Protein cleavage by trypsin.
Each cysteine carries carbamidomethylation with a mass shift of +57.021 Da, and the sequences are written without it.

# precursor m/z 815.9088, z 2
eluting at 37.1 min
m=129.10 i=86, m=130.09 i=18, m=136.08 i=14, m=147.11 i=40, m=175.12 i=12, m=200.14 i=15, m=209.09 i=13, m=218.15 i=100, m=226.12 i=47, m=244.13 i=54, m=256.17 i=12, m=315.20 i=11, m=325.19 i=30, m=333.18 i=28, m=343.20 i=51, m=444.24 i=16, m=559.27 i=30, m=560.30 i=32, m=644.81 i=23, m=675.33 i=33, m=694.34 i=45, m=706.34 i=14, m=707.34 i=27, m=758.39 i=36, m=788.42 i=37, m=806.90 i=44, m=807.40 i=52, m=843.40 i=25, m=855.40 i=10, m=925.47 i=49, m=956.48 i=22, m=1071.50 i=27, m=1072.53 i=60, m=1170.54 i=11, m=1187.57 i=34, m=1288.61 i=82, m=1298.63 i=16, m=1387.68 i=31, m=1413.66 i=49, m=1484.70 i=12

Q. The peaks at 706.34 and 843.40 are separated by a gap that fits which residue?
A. The gap amounts to 137.06; the matching residue is histidine (H) at residue mass 137.06.

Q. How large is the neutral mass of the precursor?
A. (m/z − 1.00728) × 2 = 1629.803 Da.

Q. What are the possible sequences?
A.
1. DKVTDFHLDNLDAK (prob. 99%)

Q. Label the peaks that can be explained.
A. y2 at 218.15; y1-H2O at 129.10; y11 at 1288.61; y9 at 1072.53; b2 at 244.13; p-NH3²⁺ at 807.40; b3 at 343.20; b12 at 1413.66; y8 at 925.47; b2-H2O at 226.12; y12²⁺ at 694.34; p-H2O²⁺ at 806.90; y1 at 147.11; y7 at 788.42; y13²⁺ at 758.39; y10 at 1187.57; y6 at 675.33; y5 at 560.30; y12 at 1387.68; b5 at 559.27; b3-H2O at 325.19; y3 at 333.18; b9 at 1071.50; b12²⁺ at 707.34; b7 at 843.40; y11²⁺ at 644.81; b8 at 956.48; y1-NH3 at 130.09; b4 at 444.24; b11 at 1298.63; y2-H2O at 200.14; b6 at 706.34; b13 at 1484.70; y10-NH3 at 1170.54; a3 at 315.20

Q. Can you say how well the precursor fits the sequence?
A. The mass error is +2.0 ppm, as the calculated m/z is 815.9072.

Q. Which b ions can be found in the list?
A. b2, b3, b4, b5, b6, b7, b8, b9, b11, b12 and b13.

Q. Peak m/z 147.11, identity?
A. m/z 147.11: y1, the last residue (K), charge 1+.

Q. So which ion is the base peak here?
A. m/z 218.15, ion y2, the last 2 residues (AK), charge 1+.